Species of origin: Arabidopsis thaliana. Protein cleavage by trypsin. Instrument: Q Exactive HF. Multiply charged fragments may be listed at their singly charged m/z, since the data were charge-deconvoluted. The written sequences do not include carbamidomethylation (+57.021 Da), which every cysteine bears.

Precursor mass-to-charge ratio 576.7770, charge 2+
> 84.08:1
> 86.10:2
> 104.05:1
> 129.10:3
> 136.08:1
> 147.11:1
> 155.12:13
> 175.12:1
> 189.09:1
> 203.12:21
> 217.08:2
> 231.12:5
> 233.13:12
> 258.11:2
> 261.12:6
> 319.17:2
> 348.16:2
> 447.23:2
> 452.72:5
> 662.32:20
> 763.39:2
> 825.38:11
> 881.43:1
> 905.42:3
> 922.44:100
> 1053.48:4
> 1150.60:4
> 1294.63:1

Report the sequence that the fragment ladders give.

The precursor at m/z 576.7770 with charge 2+ has a neutral mass of 1151.539 Da.

The y-ion series, read from the C-terminus, with a start of 19.018 (water plus a proton):
y1 175.12: +156.10 = R
y3 319.17: +144.05 = a mass that would fit G + S
y4 447.23: +128.06 = Q
y6 662.32: +215.09 = a mass that would fit N + T, or Q + S
y7 825.38: +163.06 = Y
y8 922.44: +97.06 = P
y9 1053.48: +131.04 = M
From the last y ion to the whole peptide (MH+): 99.07 = V

These singly charged ions give only part of the sequence: VMPY(215.09 Da)Q(144.05 Da)R.

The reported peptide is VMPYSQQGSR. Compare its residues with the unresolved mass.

- SQ: calculated 215.091, observed 215.09
- GS: calculated 144.053, observed 144.05
Peptide mass: 1151.539 Da (calculated).

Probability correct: 99%
Ion assignments: {"imm. M": 104.05, "imm. Y": 136.08, "y1": 175.12, "a2": 203.12, "b2": 231.12, "int(PY-CO)": 233.13, "int(PY)": 261.12, "y3": 319.17, "int(PYS)": 348.16, "y4": 447.23, "y8-H2O++": 452.72, "y6": 662.32, "y7": 825.38, "y8-NH3": 905.42, "y8": 922.44, "y9": 1053.48}